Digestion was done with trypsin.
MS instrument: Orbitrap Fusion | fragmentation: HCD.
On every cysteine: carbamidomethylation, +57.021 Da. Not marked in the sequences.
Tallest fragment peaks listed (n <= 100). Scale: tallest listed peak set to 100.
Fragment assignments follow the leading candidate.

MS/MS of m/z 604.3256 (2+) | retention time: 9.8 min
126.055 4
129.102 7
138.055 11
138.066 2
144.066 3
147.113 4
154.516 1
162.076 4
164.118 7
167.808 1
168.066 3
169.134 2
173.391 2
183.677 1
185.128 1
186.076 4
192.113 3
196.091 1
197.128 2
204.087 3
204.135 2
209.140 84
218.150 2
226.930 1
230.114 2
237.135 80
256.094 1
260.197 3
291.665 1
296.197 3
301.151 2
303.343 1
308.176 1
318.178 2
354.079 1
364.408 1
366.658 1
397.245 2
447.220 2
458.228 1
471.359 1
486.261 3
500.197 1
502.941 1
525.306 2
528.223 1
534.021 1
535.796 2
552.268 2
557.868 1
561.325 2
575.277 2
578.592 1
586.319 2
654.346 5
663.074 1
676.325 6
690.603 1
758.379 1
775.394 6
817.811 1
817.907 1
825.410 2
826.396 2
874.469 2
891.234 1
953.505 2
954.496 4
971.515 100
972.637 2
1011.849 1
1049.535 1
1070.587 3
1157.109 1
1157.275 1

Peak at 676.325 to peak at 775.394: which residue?
Measured gap 99.069 versus residue mass 99.068: a match to valine (V).

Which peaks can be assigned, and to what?
y1-H2O 129.102 | y1 147.113 | int(VP-CO) 169.134 | int(VP) 197.128 | a2 209.140 | int(TQ) 230.114 | b2 237.135 | int(VPV) 296.197 | y3-NH3 301.151 | y3 318.178 | int(PVVT) 397.245 | y4 447.220 | int(VTQE) 458.228 | y9++ 486.261 | int(PVVTQ) 525.306 | y10++ 535.796 | y5 575.277 | int(PVVTQE) 654.346 | y6 676.325 | y7 775.394 | y8 874.469 | y9-H2O 953.505 | y9-NH3 954.496 | y9 971.515 | y10 1070.587

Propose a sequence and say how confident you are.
{"HVPVVTQEGNK": "99%"}

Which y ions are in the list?
y1, y3, y4, y5, y6, y7, y8, y9 and y10.

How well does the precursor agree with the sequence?
The error is +0.8 ppm relative to the theoretical m/z of 604.3251.

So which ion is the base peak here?
The identity of the m/z 971.515 peak is y9: the last 9 residues (PVVTQEGNK), charge 1+.

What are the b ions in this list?
b2.